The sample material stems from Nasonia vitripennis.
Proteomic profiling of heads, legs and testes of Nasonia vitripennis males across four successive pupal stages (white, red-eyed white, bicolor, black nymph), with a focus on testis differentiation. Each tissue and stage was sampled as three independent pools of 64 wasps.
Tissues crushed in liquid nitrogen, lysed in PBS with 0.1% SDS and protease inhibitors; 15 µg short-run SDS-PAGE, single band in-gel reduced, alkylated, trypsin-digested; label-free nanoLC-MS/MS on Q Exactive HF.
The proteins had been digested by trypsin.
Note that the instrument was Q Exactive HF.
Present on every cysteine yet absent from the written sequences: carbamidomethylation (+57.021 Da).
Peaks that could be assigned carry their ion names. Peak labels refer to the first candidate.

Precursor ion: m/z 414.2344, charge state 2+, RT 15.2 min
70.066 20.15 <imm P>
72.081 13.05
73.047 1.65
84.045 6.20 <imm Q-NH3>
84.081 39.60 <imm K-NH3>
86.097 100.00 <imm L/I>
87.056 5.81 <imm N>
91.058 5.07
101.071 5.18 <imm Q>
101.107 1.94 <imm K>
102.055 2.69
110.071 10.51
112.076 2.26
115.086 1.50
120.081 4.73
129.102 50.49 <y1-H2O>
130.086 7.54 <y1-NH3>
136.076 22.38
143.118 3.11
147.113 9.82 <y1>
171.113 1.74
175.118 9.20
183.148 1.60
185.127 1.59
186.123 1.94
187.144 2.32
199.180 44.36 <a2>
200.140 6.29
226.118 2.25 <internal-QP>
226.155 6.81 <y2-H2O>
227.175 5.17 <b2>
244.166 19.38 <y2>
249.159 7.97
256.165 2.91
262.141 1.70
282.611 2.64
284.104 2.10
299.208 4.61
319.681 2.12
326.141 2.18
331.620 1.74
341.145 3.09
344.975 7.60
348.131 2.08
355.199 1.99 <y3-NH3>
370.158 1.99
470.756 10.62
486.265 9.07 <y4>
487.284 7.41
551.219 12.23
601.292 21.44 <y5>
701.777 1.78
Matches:
1. LIDNQPK (95%)
Modified residues: none | Molecular formula: C36H62N10O12 | Matched intensity: 68% | Bonds covered: 4 of 6 | Neutral mass: 826.454 Da | Order taken from the database: N4-Q5